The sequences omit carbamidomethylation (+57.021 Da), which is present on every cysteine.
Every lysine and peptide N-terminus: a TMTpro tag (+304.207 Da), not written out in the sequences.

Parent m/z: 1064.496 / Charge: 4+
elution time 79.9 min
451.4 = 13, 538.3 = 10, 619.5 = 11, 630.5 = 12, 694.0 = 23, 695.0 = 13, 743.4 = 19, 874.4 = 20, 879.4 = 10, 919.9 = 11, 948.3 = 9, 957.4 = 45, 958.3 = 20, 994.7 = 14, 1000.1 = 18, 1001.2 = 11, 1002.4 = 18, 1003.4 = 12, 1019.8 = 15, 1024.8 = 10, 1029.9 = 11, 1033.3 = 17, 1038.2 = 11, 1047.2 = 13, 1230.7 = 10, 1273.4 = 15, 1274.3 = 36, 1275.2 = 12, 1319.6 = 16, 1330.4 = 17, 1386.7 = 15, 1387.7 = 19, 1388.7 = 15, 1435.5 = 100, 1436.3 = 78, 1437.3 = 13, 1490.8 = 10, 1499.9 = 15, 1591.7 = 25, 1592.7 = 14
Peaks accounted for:
  619.5 y10²⁺
  1273.4 y22²⁺
  1330.4 y23²⁺ +L
  1435.5 y25²⁺ +PL
  957.4 y25³⁺
  1000.1 y26³⁺ +Q
  743.4 b4
  874.4 b5 +M
  1002.4 b6 +Q
  694.0 b9²⁺ +QQQ
  879.4 y7-H2O
  1386.7 b9 or y24²⁺
  1003.4 b6 M+1
Peptide call: GSMYMQQQQPLLSTQDFNMAADIDPQN[Deamidated]ADVYHHR
Estimated confidence: toss-up
Competing matches: GSMYMQQQQPLLSTQDFNMAADIDPQ[Deamidated]NADVYHHR - long shot; GSMYMQQQQPLLSTQDFN[Deamidated]MAADIDPQNADVYHHR - long shot
Too few site-determining ions to place the modification firmly.

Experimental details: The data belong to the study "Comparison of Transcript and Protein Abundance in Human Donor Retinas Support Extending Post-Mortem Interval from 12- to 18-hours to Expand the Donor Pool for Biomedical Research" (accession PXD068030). Organism(s): Homo sapiens. The sample: material: retina (macular punch inferior to fovea); mixed in multiplex: post-mortem interval 12 h and 18 h, 7 donors; fraction: high pH fraction 22% acetonitrile. Protein digestion was performed with trypsin. The measurements used Orbitrap Eclipse as the mass spectrometer and CID for fragmentation. Low-resolution MS/MS; allow 0.5 m/z on fragment masses.